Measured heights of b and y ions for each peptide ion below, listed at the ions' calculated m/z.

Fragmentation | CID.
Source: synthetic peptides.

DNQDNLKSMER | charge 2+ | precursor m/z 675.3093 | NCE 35
304.162;4.7 [y2]
358.136;4.7 [b3]
435.202;9.3 [y3]
439.232;4.7 [y7(2+)]
473.163;4.7 [b4]
496.745;20.9 [y8(2+)]
522.234;53.5 [y4]
523.732;11.6 [b9(2+)]
560.774;14.0 [y9(2+)]
587.206;4.7 [b5]
617.796;100.0 [y10(2+)]
650.329;25.6 [y5]
700.290;9.3 [b6]
763.413;9.3 [y6]
877.456;20.9 [y7]
915.417;2.3 [b8]
992.483;18.6 [y8]
1046.457;2.3 [b9]
1175.500;7.0 [b10]

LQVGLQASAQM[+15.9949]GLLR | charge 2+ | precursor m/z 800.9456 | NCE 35
242.150;9.0 [b2]
288.203;11.0 [y2]
341.218;9.0 [b3]
398.240;8.0 [b4]
401.287;4.0 [y3]
458.309;19.0 [y4]
511.324;16.0 [b5]
545.787;3.0 [y10(2+)]
602.329;2.0 [y11(2+)]
605.344;25.0 [y5]
630.840;1.0 [y12(2+)]
639.382;26.0 [b6]
680.374;94.0 [y13(2+)]
710.420;30.0 [b7]
733.403;37.0 [y6]
744.404;8.0 [y14(2+)]
804.440;2.0 [y7]
868.489;12.0 [b9]
891.472;97.0 [y8]
962.509;100.0 [y9]
996.547;12.0 [b10]
1090.567;72.0 [y10]
1143.583;14.0 [b11]
1200.604;3.0 [b12]
1203.651;12.0 [y11]
1260.673;49.0 [y12]
1313.688;15.0 [b13]
1359.741;27.0 [y13]
1426.772;20.0 [b14]

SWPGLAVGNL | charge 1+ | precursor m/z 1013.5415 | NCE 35
428.193;1.0 [b4]
473.272;2.0 [y5]
541.277;2.0 [b5]
586.356;2.0 [y6]
612.314;5.0 [b6]
711.382;12.0 [b7]
740.430;100.0 [y8]
768.404;4.0 [b8]
882.447;23.0 [b9]